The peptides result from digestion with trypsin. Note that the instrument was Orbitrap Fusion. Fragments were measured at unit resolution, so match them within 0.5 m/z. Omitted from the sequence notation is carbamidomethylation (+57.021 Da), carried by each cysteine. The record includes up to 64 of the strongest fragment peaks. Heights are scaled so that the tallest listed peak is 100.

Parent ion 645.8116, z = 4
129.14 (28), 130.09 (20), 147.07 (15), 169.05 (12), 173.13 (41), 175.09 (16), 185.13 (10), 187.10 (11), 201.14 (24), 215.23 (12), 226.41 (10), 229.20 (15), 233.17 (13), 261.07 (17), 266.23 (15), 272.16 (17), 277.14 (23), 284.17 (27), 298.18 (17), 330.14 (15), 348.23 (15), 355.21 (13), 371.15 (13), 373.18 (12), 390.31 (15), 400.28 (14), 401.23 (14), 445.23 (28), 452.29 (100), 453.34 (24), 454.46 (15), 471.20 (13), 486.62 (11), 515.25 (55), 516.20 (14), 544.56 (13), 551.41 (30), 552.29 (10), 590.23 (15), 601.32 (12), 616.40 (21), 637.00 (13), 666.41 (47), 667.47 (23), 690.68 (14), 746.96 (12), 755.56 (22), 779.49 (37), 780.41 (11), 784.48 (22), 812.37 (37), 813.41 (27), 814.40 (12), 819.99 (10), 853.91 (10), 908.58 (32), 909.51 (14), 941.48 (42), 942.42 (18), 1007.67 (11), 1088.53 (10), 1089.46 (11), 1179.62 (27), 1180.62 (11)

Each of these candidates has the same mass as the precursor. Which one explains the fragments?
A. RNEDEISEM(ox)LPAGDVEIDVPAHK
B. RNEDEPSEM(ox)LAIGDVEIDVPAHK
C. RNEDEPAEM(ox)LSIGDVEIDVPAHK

Candidate C. Series b and y, matched ions: 17 for A, 19 for B and 26 for C.

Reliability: 99%
Fragment annotation:
y4 452.29
b4 515.25
y6 666.41
b8 941.48
y7 779.49
b7 812.37
y8 908.58
y5 551.41
a1 or y1-H2O 129.14
y11 1179.62
y2 284.17
y4 13C 453.34
y6 13C 667.47
b8 13C 942.42
y2-H2O 266.23
y1 147.07
y7++ 390.31
y13++ 690.68
b4 13C 516.20
b3 400.28
y8 13C 909.51
b6++ 371.15
b8++ 471.20
y3 355.21
b10++ 601.32
y14++ 746.96
y7 13C 780.41
y9 1007.67
y11 13C 1180.62
y5 13C 552.29
b9 1088.53